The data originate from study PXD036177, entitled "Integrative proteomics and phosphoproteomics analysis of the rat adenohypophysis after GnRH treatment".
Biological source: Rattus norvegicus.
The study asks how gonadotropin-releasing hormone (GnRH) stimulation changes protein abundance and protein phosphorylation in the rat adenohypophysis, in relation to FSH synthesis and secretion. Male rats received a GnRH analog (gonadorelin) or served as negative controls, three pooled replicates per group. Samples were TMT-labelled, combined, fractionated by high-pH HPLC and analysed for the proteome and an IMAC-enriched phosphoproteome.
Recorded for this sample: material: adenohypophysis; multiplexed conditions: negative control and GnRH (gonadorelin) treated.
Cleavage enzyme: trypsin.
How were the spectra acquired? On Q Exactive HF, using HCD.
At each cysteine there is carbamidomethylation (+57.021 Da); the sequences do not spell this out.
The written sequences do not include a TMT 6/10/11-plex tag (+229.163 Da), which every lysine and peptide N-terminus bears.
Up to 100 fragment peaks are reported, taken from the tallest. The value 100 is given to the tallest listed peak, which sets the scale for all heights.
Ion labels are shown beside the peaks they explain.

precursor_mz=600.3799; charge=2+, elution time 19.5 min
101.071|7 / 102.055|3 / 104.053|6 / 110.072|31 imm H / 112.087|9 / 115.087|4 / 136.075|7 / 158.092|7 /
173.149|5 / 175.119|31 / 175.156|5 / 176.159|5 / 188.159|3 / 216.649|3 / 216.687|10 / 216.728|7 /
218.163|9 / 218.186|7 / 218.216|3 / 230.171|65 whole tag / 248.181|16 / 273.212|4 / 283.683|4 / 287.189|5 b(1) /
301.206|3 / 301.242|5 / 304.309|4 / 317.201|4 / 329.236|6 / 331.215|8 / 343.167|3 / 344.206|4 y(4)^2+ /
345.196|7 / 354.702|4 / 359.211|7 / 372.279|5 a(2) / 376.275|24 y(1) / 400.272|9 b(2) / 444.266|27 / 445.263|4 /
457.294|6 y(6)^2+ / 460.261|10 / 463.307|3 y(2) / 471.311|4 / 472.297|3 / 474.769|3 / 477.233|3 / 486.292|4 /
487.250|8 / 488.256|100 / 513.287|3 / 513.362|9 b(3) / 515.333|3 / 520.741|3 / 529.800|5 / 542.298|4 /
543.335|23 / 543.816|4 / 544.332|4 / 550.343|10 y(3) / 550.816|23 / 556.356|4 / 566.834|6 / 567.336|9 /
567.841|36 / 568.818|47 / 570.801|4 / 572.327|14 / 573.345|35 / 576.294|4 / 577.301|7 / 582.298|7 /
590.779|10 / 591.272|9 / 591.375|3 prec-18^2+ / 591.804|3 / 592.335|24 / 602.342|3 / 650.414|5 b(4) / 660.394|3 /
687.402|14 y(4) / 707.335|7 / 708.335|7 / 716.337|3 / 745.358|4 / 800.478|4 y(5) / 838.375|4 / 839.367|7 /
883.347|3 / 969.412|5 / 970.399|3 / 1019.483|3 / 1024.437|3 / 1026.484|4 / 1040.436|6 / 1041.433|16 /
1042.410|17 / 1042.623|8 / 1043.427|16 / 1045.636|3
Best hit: GLLHSSK (probable)
Modifications: only the fixed ones
Molecular formula: C48[13C]8H96N12[15N]2O14
Calculated mass: 1198.7440 Da
Precursor mass error: +1.1 ppm
Share of listed intensity explained: 20%
Bond coverage: 6 of 6
Measured neutral mass: 1198.745 Da
Residues the ladder does not order: none